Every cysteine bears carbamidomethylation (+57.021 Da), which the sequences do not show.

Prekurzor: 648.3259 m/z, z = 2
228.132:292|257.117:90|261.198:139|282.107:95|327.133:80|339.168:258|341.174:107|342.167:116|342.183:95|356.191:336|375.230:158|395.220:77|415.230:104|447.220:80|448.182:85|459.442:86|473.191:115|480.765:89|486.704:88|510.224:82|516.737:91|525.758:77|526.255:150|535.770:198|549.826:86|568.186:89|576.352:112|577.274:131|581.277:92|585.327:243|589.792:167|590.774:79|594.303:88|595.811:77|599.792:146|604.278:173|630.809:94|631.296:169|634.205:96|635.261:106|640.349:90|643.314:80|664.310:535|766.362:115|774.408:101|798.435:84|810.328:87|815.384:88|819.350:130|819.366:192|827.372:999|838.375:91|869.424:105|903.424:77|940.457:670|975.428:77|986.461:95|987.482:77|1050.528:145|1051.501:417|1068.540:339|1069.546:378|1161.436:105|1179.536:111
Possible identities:
* VQQIYSDSDLK, 0.99
Modified residues: none
Chemical formula: C56H90N14O21
Monoisotopic mass: 1294.6405 Da
Explained intensity: 34%
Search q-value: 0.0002
Protein: E3 ubiquitin-protein ligase MIB1 (MIB1, Q86YT6)
Residues: 372-382
Organism: Homo sapiens
Neutral mass: 1294.637 Da
Fragment ions:
* 228.13 = b2
* 339.17 = b3-NH3
* 356.19 = b3
* 525.76 = y9-H2O^2
* 577.27 = y5
* 664.31 = y6
* 827.37 = y7
* 903.42 = b8-H2O
* 940.46 = y8
* 1179.54 = y10-NH3

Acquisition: Origin (species): Homo sapiens. Conditions of this sample: strain: FreeStyle 293-F; material: cells; treatment: biotinylated GCGR agonist; dose: 1 µM; time: 10 min. Proteins were cut into peptides with trypsin.